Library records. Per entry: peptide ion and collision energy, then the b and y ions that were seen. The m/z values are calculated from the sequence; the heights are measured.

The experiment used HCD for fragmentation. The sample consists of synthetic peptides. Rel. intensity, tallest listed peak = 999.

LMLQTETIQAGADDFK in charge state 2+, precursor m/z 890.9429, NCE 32
  147.11 ... 295 = y1+
  245.13 ... 864 = b2+
  294.18 ... 383 = y2+
  358.22 ... 197 = b3+
  524.24 ... 219 = y4+
  652.29 ... 638 = y6+
  723.33 ... 999 = y7+
  851.39 ... 415 = y8+
  964.47 ... 349 = y9+
  1065.52 ... 707 = y10+
  1194.56 ... 265 = y11+
  1295.61 ... 968 = y12+

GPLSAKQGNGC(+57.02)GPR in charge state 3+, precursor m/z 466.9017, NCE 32
  155.08 ... 825 = b2+
  175.12 ... 221 = y1+
  268.17 ... 98 = b3+
  272.17 ... 208 = y2+
  329.19 ... 184 = y3+
  355.20 ... 76 = b4+
  487.24 ... 441 = y9++
  489.22 ... 71 = y4+
  522.75 ... 273 = y10++
  546.25 ... 312 = y5+
  566.27 ... 999 = y11++
  622.81 ... 624 = y12++
  717.31 ... 362 = y7+
  845.37 ... 384 = y8+

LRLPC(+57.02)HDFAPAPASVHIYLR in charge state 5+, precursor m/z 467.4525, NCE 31
  175.12 ... 56 = y1+
  270.19 ... 15 = b2+
  282.68 ... 8 = y4++
  288.20 ... 29 = y2+
  347.18 ... 3 = b8+++
  351.21 ... 167 = y5++
  352.54 ... 280 = y9+++
  370.86 ... 2 = b9+++
  376.22 ... 4 = y10+++
  383.28 ... 18 = b3+
  389.21 ... 28 = b6++
  400.74 ... 27 = y6++
  408.57 ... 9 = y11+++
  444.26 ... 112 = y7++
  446.73 ... 570 = b7++
  451.27 ... 153 = y3+
  479.78 ... 196 = y8++
  520.26 ... 521 = b8++
  528.30 ... 524 = y9++
  555.78 ... 999 = b9++
  563.82 ... 25 = y10++
  564.35 ... 155 = y4+
  604.31 ... 31 = b10++
  639.82 ... 39 = b11++
  701.41 ... 147 = y5+
  777.42 ... 13 = b6+
  800.48 ... 27 = y6+
  887.51 ... 74 = y7+
  892.45 ... 12 = b7+
  958.55 ... 44 = y8+
  1039.51 ... 4 = b8+
  1055.60 ... 4 = y9+
  1110.55 ... 13 = b9+